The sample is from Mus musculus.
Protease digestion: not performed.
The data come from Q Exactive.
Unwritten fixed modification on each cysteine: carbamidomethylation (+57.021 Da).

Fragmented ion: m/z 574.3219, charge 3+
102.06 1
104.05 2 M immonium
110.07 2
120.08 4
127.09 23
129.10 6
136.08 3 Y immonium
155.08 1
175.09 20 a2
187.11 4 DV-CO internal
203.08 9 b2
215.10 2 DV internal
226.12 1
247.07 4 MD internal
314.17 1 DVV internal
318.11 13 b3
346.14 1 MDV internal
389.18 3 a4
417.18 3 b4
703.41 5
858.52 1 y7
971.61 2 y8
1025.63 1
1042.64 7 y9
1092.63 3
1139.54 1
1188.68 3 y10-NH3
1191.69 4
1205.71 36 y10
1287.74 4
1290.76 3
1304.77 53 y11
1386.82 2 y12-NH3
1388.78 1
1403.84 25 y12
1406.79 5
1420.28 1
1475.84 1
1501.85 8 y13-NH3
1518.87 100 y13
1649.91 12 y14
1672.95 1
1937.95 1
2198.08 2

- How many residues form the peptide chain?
  Residues: 15.

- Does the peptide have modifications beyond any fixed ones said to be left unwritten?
  No modification to report.

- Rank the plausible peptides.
  1. AMDVVYALKRQGRTL | very high, 99%

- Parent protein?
  Histone H4 (H4c1, P62806), residues 84 to 98; the same sequence is also encoded elsewhere (other genes: 1).

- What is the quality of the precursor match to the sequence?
  The theoretical value, m/z 574.3224, yields a relative error of -0.9 ppm.

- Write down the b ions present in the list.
  b2, b3 and b4.

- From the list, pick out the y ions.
  y7, y8, y9, y10, y11, y12, y13 and y14.